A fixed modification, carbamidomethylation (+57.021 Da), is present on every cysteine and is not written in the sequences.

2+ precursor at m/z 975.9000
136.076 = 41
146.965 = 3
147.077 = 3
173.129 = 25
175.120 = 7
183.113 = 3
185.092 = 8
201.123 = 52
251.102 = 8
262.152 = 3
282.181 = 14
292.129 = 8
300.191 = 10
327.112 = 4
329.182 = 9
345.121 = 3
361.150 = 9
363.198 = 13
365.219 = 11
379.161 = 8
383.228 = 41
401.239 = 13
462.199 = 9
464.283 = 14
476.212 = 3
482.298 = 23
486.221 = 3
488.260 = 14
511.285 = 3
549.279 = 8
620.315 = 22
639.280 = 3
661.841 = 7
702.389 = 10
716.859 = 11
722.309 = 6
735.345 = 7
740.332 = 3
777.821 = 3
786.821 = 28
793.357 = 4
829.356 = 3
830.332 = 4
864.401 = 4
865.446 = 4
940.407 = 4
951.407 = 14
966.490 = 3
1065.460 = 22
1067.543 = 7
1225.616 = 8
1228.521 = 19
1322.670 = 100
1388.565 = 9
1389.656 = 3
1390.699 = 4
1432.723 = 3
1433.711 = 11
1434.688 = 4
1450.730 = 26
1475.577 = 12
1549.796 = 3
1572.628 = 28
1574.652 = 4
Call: AGYSPSCYNSEDAWTSR
Confidence in the match: very high, 99%
Mods: only the fixed ones | Elemental formula: C82H115N23O31S | Calculated mass: 1949.7850 Da | Backbone bonds with an ion: 14 of 16 | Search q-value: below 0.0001 | Source protein: Glutathione synthetase (NEMVEDRAFT_v1g130991, A7STC4) | Position in protein: 277-293 | Organism: Nematostella vectensis | Order not fixed by the main ion series: A1-Y3
Identified fragments:
175.12  y1
262.15  y2
363.20  y3
549.28  y4
620.32  y5
735.35  y6
864.40  y7
951.41  y8
1065.46  y9
1228.52  y10
1388.57  y11
1475.58  y12
1572.63  y13
786.82  y13 2+
830.33  y14 2+
292.13  b3
379.16  b4
476.21  b5
777.82  y13-H2O 2+
361.15  b4-H2O
327.11  int PSC-H2O
345.12  int PSC
136.08  imm Y

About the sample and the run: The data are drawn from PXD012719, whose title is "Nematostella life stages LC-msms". Sample source (organism): Nematostella vectensis. Digestion: trypsin. Instrument = Q Exactive; fragmentation = HCD.